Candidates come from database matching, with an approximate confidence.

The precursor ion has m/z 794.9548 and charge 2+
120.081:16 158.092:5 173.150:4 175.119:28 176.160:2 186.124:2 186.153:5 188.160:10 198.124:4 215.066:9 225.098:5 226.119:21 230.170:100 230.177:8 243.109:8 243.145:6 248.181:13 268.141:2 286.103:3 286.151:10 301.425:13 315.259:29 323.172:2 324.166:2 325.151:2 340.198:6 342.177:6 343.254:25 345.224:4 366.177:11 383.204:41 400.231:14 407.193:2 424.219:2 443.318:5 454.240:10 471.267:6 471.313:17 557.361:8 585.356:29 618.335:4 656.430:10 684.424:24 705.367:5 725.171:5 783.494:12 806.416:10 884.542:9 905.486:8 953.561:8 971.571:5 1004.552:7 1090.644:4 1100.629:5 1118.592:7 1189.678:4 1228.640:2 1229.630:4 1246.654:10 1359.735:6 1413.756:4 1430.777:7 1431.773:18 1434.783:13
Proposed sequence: (tmt)-IQNVVTSFAPQR
Assignment confidence: confident, 99%
PTMs: a TMT 6/10/11-plex tag on the N-terminus; Theoretical neutral mass: 1587.8936 Da; Precursor mass error: +0.9 ppm; Share of listed intensity explained: 76%; Source protein: Laminin subunit beta-2 (Lamb2, Q61292); Taxon: Mus musculus; Neutral mass: 1587.895 Da
Fragment ions: 120.081 imm F | 158.092 y1-NH3 | 175.119 y1 | 198.124 internal PQ-CO | 226.119 internal PQ | 230.170 cleaved tag | 243.109 internal QN | 286.151 y2-NH3 | 315.259 a1 | 342.177 internal QNV | 343.254 b1 | 383.204 y3-NH3 | 400.231 y3 | 407.193 internal TSFA | 443.318 a2 | 454.240 y4-NH3 | 471.267 y4 | 471.313 b2 | 557.361 a3 | 585.356 b3 | 618.335 y5 | 656.430 a4 | 684.424 b4 | 705.367 y6 | 783.494 b5 | 806.416 y7 | 884.542 b6 | 905.486 y8 | 953.561 b7-H2O | 971.571 b7 | 1004.552 y9 | 1100.629 b8-H2O | 1118.592 y10 | 1189.678 b9 | 1228.640 y11-H2O | 1229.630 y11-NH3 | 1246.654 y11

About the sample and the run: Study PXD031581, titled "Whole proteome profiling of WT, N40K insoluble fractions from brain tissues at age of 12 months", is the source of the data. In terms of species, the sample is from Mus musculus. Sample conditions: run type: fraction series; material: hippocampus; time: 12 months of age; extract: RIPA-insoluble fraction (8 M urea, 2% SDS); tmt mix: wild type and N40K transgenic; fraction: 30. Cleaved with trypsin. MS/MS on Q Exactive HF, fragmentation by HCD.